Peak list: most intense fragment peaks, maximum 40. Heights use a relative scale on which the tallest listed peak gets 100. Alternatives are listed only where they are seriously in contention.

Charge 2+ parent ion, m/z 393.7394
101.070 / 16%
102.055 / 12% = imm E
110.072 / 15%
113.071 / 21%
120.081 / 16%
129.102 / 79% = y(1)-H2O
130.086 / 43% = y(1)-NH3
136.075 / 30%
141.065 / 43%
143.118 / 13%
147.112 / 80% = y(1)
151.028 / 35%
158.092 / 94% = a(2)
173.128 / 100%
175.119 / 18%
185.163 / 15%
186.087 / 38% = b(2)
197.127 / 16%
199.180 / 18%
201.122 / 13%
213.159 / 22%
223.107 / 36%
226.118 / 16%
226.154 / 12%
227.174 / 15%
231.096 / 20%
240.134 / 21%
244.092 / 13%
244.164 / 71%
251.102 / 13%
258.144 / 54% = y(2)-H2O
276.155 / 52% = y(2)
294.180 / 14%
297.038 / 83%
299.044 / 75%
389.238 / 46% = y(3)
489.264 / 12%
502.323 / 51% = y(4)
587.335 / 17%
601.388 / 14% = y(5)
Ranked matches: {"NAVIIEK": 0.99}
PTMs: none
Elemental formula: C35H63N9O11
Precursor mass error: -0.6 ppm
Intensity explained: 41%
Backbone bonds with an ion: 5 of 6
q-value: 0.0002
Protein: ATP-dependent Clp protease ATP-binding subunit ClpX (clpX, A0AA87NLW9)
Protein positions: 103-109
Order not shown by the fragments: N1-A2

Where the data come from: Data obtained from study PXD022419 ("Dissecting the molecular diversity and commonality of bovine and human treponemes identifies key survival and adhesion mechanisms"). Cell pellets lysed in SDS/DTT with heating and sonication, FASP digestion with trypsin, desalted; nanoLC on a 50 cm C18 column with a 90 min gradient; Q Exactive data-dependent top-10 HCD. Conditions of this sample: material: cell pellet. Digestion was done with trypsin. For these measurements the instrument was Q Exactive.